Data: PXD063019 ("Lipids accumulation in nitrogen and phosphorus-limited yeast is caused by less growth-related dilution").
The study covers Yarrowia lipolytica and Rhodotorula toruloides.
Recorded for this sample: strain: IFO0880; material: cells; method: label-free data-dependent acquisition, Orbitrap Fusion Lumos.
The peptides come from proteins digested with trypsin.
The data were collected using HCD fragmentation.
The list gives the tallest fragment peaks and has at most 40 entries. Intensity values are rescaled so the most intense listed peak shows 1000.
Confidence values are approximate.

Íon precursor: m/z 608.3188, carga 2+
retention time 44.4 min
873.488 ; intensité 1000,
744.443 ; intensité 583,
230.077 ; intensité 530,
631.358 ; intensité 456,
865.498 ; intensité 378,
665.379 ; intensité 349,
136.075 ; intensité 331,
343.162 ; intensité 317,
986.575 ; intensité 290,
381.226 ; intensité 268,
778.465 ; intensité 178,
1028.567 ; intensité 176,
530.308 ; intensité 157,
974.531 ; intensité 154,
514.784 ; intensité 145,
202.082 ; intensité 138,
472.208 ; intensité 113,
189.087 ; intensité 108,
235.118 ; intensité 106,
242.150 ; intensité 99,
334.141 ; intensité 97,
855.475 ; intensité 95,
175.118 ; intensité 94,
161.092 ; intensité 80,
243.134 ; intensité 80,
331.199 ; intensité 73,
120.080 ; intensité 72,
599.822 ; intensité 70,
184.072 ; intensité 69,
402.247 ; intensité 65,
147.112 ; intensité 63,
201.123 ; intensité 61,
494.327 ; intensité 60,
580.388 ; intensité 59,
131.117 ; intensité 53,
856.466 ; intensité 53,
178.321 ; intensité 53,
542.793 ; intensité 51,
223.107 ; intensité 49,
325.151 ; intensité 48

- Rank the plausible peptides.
  NDIELTQNIR
Match probability: 0.99

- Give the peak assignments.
  y7 at 873.49, y6 at 744.44, b2 at 230.08, y5 at 631.36, b3 at 343.16, y8 at 986.58, y4 at 530.31, a2 at 202.08, b4 at 472.21, y7-18 at 855.48, y1 at 175.12, internal IE at 243.13, parent-17(2+) at 599.82, y3 at 402.25, y7-17 at 856.47, y9-17(2+) at 542.79, b3-18 at 325.15

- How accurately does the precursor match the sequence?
  Calculated m/z 608.3200 implies an error of -2.0 ppm.

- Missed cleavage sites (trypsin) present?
  There are none.